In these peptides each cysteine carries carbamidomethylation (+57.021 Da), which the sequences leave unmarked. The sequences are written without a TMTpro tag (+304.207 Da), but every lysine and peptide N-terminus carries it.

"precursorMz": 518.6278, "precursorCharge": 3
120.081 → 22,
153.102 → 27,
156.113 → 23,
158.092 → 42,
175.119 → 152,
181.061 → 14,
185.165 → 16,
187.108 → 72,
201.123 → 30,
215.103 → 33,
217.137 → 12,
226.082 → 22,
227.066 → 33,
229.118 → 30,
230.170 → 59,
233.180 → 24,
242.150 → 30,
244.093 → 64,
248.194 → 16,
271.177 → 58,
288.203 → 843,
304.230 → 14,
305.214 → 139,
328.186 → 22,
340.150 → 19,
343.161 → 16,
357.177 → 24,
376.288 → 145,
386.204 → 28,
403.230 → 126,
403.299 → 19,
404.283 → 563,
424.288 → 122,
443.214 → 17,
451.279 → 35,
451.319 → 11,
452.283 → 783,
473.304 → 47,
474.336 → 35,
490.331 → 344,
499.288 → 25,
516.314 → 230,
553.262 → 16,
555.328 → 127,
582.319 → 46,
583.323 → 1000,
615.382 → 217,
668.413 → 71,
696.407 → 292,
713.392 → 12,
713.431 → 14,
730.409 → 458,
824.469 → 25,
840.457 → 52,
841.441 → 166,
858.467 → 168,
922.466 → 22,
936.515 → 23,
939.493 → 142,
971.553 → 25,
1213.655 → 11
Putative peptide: FMLQDVIDLR (65%) or FMLQDVLDLR (30%)
Observed mass: 1552.862 Da
Fragment ions (best match):
m/z 175.12: y1
m/z 288.20: y2
m/z 403.23: y3
m/z 516.31: y4
m/z 615.38: y5
m/z 730.41: y6
m/z 858.47: y7
m/z 971.55: y8
m/z 452.28: b1
m/z 583.32: b2
m/z 696.41: b3
m/z 824.47: b4
m/z 939.49: b5
m/z 158.09: y1-NH3
m/z 271.18: y2-NH3
m/z 386.20: y3-NH3
m/z 499.29: y4-NH3
m/z 840.46: y7-H2O
m/z 841.44: y7-NH3
m/z 922.47: b5-NH3
m/z 424.29: a1
m/z 555.33: a2
m/z 668.41: a3
m/z 187.11: int. DV-CO
m/z 201.12: int. ID-CO
m/z 215.10: int. DV
m/z 229.12: int. ID
m/z 242.15: int. LQ
m/z 244.09: int. QD
m/z 328.19: int. DVI
m/z 343.16: int. QDV
m/z 357.18: int. LQD
m/z 443.21: int. DVID
m/z 120.08: immonium F
m/z 305.21: tag ion

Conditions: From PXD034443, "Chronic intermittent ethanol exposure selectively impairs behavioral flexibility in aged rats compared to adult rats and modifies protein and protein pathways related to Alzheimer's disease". Species of origin: Rattus norvegicus. Recorded for this sample: material: hippocampus; time: young adult (8 weeks old at start); tmt mix: ethanol gavage and water gavage rats; fraction: 13. Protein digestion was performed with trypsin. The experiment used Q Exactive HF as its mass spectrometer.